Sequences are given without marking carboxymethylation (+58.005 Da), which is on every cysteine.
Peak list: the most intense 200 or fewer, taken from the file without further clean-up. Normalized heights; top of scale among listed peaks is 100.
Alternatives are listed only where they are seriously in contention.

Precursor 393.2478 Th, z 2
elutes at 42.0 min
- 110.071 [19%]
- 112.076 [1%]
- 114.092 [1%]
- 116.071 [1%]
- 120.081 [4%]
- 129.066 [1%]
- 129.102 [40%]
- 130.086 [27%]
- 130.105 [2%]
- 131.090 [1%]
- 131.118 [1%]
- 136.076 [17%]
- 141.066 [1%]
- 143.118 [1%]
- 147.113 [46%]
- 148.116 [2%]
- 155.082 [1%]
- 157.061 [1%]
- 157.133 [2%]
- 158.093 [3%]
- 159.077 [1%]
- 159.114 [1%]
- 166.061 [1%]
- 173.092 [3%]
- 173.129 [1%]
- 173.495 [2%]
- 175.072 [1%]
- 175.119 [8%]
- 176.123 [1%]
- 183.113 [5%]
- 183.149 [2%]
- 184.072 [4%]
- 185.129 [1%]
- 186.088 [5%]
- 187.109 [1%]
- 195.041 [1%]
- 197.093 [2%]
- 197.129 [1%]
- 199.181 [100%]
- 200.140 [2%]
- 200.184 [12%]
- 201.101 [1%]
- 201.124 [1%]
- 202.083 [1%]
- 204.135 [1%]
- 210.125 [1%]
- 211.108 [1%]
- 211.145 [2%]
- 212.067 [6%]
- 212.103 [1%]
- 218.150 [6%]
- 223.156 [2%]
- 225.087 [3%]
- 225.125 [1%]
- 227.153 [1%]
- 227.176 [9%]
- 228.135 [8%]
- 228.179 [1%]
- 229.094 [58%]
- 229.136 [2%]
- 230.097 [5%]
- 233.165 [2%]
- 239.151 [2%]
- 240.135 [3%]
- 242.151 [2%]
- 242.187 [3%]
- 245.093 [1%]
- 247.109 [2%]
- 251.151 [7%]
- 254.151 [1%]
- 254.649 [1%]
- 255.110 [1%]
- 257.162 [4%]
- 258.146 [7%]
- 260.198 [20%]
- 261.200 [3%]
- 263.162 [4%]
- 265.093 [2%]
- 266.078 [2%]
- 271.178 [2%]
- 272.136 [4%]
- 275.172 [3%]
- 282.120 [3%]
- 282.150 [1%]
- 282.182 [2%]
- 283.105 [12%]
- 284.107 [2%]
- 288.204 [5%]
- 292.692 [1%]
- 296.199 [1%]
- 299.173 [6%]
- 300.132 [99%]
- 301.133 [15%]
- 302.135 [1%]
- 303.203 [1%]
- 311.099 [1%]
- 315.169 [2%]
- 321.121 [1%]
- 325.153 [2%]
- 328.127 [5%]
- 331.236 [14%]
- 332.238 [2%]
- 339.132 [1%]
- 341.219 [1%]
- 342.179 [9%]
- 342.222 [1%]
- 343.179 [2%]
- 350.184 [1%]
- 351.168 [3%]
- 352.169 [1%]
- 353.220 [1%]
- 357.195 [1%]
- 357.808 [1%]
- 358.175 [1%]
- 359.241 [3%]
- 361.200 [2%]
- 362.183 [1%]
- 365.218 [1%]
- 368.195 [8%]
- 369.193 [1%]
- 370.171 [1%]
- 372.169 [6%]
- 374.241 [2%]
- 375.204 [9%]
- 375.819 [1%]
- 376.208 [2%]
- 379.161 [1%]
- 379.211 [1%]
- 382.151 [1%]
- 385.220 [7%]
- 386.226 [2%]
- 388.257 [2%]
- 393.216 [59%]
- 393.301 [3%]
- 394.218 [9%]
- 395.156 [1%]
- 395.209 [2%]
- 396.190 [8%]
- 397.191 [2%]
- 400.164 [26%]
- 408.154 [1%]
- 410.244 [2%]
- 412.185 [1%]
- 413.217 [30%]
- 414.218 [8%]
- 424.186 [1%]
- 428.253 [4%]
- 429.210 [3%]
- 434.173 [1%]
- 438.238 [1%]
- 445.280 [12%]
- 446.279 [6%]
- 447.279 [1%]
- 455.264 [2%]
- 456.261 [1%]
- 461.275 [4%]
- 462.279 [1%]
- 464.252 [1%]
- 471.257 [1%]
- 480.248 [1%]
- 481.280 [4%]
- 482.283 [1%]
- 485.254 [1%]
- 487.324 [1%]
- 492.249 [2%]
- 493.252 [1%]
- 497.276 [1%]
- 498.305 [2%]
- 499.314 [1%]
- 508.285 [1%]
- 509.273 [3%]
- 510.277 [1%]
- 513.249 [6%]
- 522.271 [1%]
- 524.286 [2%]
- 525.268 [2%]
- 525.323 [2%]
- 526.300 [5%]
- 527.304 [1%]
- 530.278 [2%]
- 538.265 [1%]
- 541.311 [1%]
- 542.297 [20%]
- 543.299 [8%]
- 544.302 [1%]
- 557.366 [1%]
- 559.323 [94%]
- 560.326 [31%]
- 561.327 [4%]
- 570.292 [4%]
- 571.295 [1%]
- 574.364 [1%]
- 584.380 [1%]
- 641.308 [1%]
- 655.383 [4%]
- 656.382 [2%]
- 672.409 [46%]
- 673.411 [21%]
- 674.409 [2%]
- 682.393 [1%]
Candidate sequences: {"LINNAIK": "very high"}
Chemical formula: C35H64N10O10
Calculated monoisotopic mass: 784.4807 Da
Intensity explained: 66%
Bonds covered: 6 of 6
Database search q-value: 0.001
Fragment assignments: a2 = 199.181; int NNA = 300.132; y5 = 559.323; int NN = 229.094; y1 = 147.113; y6 = 672.409; y1-H2O = 129.102; y5 isotope = 560.326; int INNA = 413.217; y1-NH3 = 130.086; y6 isotope = 673.411; y5-NH3 = 542.297; y2 = 260.198; int NNA isotope = 301.133; y3 = 331.236; a2 isotope = 200.184; y4 = 445.280; b2 = 227.176; int INN = 342.179; int IN = 228.135; int INNA isotope = 414.218; y5-NH3 isotope = 543.299; int NAI = 299.173; y4 isotope = 446.279; b5 = 526.300; int NN isotope = 230.097; int NA = 186.088; y4-NH3 = 428.253; y6-NH3 = 655.383; y5 2nd isotope = 561.327; y2 isotope = 261.200; b5-NH3 = 509.273; y2-H2O = 242.187; int NA-CO = 158.093; int IN-CO = 200.140; a5 = 498.305; y3 isotope = 332.238; int AI-CO = 157.133; y1 isotope = 148.116; y1-H2O isotope = 130.105; int INN isotope = 343.179; b4 = 455.264; y6 2nd isotope = 674.409; int IN isotope = 229.136; y6-NH3 isotope = 656.382; b5 isotope = 527.304; b3 = 341.219; int AI = 185.129; b2 isotope = 228.179; b4-NH3 = 438.238; y5-NH3 2nd isotope = 544.302; b5-NH3 isotope = 510.277; y1-NH3 isotope = 131.090; int NNA 2nd isotope = 302.135; b5-H2O = 508.285; y4 2nd isotope = 447.279

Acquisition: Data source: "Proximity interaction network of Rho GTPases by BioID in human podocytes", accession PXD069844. The sample is from Homo sapiens. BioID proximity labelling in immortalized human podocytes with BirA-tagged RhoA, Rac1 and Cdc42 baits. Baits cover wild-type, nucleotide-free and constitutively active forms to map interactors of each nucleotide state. Doxycycline-induced BirA-Rho GTPase, 50 uM biotin 16 h, RIPA lysis, streptavidin pulldown, gel stacking band, trypsin digestion, nanoLC 3 h gradient, Orbitrap Fusion HCD, Mascot search. Conditions of this sample: material: immortalized podocytes, streptavidin pulldown; treatment: BioID bait Rac1; genotype: nucleotide-free mutant. Enzyme used for proteolysis: trypsin. Data acquired on Orbitrap Fusion.